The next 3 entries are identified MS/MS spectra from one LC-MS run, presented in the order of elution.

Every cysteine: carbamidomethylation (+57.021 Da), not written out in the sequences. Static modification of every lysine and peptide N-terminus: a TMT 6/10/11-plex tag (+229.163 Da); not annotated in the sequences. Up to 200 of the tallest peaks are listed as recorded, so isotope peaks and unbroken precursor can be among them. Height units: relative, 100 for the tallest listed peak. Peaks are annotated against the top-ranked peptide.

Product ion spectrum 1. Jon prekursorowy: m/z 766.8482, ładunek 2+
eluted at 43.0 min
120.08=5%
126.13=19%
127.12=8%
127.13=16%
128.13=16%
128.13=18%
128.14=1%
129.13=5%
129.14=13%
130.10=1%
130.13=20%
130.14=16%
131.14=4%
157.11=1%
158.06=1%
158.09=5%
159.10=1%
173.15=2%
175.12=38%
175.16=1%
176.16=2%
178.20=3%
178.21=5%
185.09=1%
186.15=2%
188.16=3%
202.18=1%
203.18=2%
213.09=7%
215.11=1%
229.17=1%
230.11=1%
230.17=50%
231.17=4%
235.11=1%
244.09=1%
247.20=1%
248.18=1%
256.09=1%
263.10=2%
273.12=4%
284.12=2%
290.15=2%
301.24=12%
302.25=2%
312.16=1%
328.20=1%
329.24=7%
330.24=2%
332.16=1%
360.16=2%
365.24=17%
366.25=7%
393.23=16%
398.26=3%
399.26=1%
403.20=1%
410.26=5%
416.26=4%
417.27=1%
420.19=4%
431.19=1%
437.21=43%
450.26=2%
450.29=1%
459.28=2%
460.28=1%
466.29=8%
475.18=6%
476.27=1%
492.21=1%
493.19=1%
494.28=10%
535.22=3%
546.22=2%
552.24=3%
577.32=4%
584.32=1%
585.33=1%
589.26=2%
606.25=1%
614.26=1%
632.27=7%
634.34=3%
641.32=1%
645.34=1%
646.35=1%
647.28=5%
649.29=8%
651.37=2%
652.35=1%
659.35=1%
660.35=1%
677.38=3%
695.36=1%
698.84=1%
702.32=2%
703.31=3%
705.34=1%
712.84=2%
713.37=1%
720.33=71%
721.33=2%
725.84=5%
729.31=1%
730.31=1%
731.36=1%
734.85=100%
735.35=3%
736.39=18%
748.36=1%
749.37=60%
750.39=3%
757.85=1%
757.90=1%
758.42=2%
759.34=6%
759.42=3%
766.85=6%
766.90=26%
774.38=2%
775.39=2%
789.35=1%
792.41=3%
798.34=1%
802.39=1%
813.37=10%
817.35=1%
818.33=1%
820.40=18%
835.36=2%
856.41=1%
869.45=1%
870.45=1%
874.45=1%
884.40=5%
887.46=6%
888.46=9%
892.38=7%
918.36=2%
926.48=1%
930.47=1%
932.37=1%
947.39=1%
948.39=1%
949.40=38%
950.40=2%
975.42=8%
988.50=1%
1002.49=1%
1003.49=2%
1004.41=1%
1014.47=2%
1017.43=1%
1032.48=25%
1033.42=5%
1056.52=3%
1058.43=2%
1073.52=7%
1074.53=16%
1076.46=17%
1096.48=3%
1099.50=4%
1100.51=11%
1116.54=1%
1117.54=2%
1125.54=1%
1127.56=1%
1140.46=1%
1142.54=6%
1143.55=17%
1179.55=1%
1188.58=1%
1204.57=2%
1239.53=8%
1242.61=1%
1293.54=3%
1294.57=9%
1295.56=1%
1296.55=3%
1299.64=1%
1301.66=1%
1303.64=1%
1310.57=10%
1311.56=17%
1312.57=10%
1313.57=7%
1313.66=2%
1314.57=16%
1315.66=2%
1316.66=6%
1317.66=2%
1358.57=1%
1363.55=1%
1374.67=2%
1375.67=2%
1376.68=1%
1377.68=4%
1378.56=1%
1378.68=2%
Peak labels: 120.08 imm(F), 126.13 tag reporter, 127.12 tag reporter, 127.13 tag reporter, 128.13 tag reporter, 128.13 tag reporter, 128.14 tag reporter, 129.13 tag reporter, 129.14 tag reporter, 130.13 tag reporter, 130.14 tag reporter, 131.14 tag reporter, 157.11 y1-18, 158.09 y1-17, 175.12 y1, 230.17 cleaved tag, 231.17 cleaved tag isotope, 244.09 internal GDA, 273.12 y2-17, 284.12 internal DAP, 290.15 y2, 360.16 internal PDF, 365.24 a1, 393.23 b1, 420.19 y3-17, 431.19 internal APDF, 437.21 y3, 466.29 a2, 475.18 internal PDFD, 476.27 b2-18, 494.28 b2, 535.22 y4-17, 552.24 y4, 577.32 b3-64, 632.27 y5-17, 634.34 b4-64, 641.32 b3, 649.29 y5, 702.32 y6-18, 703.31 y6-17, 720.33 y6, 721.33 y6 isotope, 734.85 precursor-64^2, 735.35 precursor-64^2 isotope, 749.37 b5-64, 757.85 precursor-18^2, 766.85 precursor^2, 813.37 b5, 817.35 y7-18, 818.33 y7-17, 820.40 b6-64, 835.36 y7, 856.41 a6, 884.40 b6, 892.38 y8, 975.42 y9-64, 1032.48 b8-64, 1076.46 y10-64, 1096.48 b8, 1140.46 y10, 1179.55 b9-64, 1294.57 b10-64, 1358.57 b10
Likeliest peptide: YTM[+15.9949]GDAPDFDR (prob. 0.99)
Probably mixed in: VNSDEVGGEALGR [z=2] - 416.26 y4, 645.34 b4, 659.35 y7, 758.42 y8, 774.38 b5, 887.46 y9, 930.47 b7, 1002.49 y10, 1116.54 b9

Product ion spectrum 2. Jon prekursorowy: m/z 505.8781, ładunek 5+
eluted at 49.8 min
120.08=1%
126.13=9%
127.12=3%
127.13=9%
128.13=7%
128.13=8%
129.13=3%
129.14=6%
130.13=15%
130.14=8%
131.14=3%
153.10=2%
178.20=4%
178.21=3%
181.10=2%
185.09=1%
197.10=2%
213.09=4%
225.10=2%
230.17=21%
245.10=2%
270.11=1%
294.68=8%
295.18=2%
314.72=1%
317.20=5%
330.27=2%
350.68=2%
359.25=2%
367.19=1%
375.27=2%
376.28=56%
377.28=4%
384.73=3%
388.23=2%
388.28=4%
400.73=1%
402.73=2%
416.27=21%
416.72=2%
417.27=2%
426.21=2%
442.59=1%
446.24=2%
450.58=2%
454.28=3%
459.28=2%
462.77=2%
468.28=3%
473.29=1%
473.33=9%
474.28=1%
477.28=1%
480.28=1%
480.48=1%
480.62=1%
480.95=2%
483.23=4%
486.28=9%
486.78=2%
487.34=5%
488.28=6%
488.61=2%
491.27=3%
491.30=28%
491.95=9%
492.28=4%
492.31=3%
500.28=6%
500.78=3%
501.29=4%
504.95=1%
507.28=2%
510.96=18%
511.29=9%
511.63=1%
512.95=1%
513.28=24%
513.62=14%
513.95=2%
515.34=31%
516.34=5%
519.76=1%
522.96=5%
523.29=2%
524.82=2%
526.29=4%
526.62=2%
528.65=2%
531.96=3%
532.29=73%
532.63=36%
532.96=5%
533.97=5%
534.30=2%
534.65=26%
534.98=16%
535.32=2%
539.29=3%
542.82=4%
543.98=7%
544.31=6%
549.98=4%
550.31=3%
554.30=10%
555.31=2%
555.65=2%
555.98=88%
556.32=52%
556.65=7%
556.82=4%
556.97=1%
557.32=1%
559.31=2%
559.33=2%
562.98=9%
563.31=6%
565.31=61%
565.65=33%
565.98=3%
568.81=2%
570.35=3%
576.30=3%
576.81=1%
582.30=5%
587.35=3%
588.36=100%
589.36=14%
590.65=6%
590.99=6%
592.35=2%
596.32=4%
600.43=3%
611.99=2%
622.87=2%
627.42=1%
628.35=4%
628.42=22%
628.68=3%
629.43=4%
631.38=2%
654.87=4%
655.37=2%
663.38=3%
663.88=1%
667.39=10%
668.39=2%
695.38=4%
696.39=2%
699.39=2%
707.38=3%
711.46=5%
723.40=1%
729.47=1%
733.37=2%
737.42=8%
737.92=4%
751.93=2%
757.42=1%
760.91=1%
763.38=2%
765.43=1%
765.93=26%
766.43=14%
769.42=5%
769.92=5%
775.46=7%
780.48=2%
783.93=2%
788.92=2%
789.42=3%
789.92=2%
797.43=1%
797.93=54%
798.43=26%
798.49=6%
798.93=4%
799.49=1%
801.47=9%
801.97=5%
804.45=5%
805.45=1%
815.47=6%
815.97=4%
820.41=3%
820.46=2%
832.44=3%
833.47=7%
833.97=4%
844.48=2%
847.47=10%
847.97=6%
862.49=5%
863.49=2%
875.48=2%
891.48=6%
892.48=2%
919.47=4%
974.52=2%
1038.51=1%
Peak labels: 126.13 tag reporter, 127.12 tag reporter, 127.13 tag reporter, 128.13 tag reporter, 128.13 tag reporter, 129.13 tag reporter, 129.14 tag reporter, 130.13 tag reporter, 130.14 tag reporter, 131.14 tag reporter, 185.09 internal PD-28, 197.10 internal SH-28, 213.09 internal PD, 225.10 internal SH, 230.17 cleaved tag, 245.10 internal PM[+15.9949], 270.11 internal PDG, 294.68 y3^2, 295.18 y3^2 isotope, 317.20 b1, 359.25 y1-17, 376.28 y1, 377.28 y1 isotope, 384.73 y5-64^2, 388.28 a2, 416.27 b2, 416.72 y5^2, 417.27 b2 isotope, 426.21 internal GRPD, 442.59 b10^3, 473.29 y2-18, 474.28 y2-17, 487.34 a3, 491.27 b7-18^2, 491.30 y2, 492.31 y2 isotope, 500.28 b7^2, 500.78 b7^2 isotope, 513.28 b12^3, 513.62 b12^3 isotope, 513.95 b12^3 2nd isotope, 515.34 b3, 516.34 b3 isotope, 532.29 b13^3, 532.63 b13^3 isotope, 532.96 b13^3 2nd isotope, 565.31 b14^3, 565.65 b14^3 isotope, 565.98 b14^3 2nd isotope, 570.35 y3-18, 588.36 y3, 589.36 y3 isotope, 600.43 a4, 628.42 b4, 629.43 b4 isotope, 654.87 b10-17^2, 655.37 b10-17^2 isotope, 663.38 b10^2, 663.88 b10^2 isotope, 707.38 y11^2, 711.46 b5-64, 760.91 b12-17^2, 769.42 b12^2, 769.92 b12^2 isotope, 775.46 b5, 788.92 b13-18^2, 789.42 b13-17^2, 789.92 b13-17^2 isotope, 797.93 b13^2, 798.43 b13^2 isotope, 798.49 b6-64, 798.93 b13^2 2nd isotope, 799.49 b6-64 isotope, 832.44 y5, 844.48 b6-18, 847.47 b14^2, 847.97 b14^2 isotope, 862.49 b6, 863.49 b6 isotope
Likeliest peptide: SVVLM[+15.9949]SHLGRPDGVPM[+15.9949]PDK (prob. 0.99)

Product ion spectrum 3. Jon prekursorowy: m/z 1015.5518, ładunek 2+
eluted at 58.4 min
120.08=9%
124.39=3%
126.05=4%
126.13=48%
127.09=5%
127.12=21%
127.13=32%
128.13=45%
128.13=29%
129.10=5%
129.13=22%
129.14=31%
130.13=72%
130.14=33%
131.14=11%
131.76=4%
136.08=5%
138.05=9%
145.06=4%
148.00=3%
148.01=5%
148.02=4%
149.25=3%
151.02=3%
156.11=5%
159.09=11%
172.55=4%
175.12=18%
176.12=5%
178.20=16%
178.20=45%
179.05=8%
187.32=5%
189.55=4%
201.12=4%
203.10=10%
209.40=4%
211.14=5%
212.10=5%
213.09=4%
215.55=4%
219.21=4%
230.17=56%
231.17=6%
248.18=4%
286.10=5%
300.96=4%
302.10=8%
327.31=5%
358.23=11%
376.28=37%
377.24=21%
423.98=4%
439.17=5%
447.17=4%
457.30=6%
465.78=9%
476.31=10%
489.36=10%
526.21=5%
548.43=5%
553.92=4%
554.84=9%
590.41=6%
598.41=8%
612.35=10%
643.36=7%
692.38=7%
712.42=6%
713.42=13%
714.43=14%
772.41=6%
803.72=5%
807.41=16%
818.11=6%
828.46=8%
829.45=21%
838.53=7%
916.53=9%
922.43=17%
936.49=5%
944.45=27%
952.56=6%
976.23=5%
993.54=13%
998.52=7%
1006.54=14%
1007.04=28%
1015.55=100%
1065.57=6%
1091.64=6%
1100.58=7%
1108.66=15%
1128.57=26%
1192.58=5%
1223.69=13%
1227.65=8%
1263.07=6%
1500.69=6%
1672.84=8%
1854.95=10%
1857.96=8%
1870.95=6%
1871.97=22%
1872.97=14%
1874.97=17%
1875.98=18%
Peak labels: 120.08 imm(F), 126.13 tag reporter, 127.12 tag reporter, 127.13 tag reporter, 128.13 tag reporter, 128.13 tag reporter, 129.13 tag reporter, 129.14 tag reporter, 130.13 tag reporter, 130.14 tag reporter, 131.14 tag reporter, 230.17 cleaved tag, 231.17 cleaved tag isotope, 376.28 y1, 377.24 b1, 476.31 b2, 489.36 y2, 554.84 y7^2, 590.41 y3, 612.35 y8^2, 692.38 b4, 807.41 b5, 838.53 y5, 922.43 b6, 952.56 y6, 1006.54 precursor-18^2, 1007.04 precursor-17^2, 1015.55 precursor^2, 1091.64 y7-17, 1108.66 y7, 1192.58 b8, 1223.69 y8
Likeliest peptide: FVSEDDRNTFTLK (prob. 0.99)

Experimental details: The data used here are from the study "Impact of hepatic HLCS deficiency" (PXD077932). Derived from Mus musculus. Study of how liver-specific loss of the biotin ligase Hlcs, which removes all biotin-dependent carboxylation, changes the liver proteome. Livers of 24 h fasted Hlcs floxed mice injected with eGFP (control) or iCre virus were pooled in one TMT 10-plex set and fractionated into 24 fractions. Recorded for this sample: run type: fraction series; material: liver; genotype: Hlcs floxed; time: 24 h fasted; tmt mix: eGFP-injected control and iCre-injected Hlcs liver knockout; fraction: 7. enzyme=trypsin. Mass spectrometer: Orbitrap Fusion Lumos. Fragmentation method: HCD.